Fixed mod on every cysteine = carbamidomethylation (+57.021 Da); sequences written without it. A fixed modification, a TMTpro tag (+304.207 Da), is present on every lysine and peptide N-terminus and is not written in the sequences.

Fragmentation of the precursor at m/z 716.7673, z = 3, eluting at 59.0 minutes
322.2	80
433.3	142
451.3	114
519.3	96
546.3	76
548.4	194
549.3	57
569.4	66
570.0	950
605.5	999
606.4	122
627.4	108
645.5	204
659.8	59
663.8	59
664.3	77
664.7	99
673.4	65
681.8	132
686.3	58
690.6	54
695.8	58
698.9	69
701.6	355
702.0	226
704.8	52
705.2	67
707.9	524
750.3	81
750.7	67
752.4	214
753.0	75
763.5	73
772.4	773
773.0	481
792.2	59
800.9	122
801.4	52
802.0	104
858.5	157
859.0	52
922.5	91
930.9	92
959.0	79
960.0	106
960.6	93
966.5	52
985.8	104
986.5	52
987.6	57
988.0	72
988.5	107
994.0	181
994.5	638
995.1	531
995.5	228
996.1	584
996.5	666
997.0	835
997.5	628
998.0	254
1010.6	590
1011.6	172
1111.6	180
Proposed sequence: QLVSYDTKPGK, secure
Modifications: only the fixed ones
Chemical formula: C79[13C]21H165N17[15N]6O27
Calculated mass: 2147.2772 Da
Error: +1.3 ppm
Explained intensity: 36%
Backbone bonds with an ion: 7 of 10
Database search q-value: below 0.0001
From protein: Oligopeptide ABC transporter, periplasmic oligopeptide-binding protein OppA (KY5_5630, A0A291QGG7)
Location: 91-101
Residues the ladder does not order: S4-D6, P9-G10
Marked peaks:
| m/z | ion |
|---|---|
| 605.5 | y3+ |
| 570.0 | y5++ |
| 772.4 | b8++ |
| 1010.6 | b6+ |
| 752.4 | y8++ |
| 645.5 | b3+ |
| 1111.6 | b7+ |
| 1011.6 | b6+ isotope |
| 858.5 | y10++ |
| 433.3 | b1+ |
| 606.4 | y3+ isotope |
| 451.3 | y1+ |
| 627.4 | y6++ or b3-H2O+ |
| 519.3 | y4++ |
| 546.3 | b2+ |
| 763.5 | b8-H2O++ |

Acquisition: Sampled organism(s): Streptomyces formicae. Experimental condition: material: whole-cell biomass; medium: SFM agar; time: 5 days growth. For digestion, trypsin was used. Instrument: Orbitrap Eclipse, CID. Expect fragment mass errors of up to 0.5 m/z.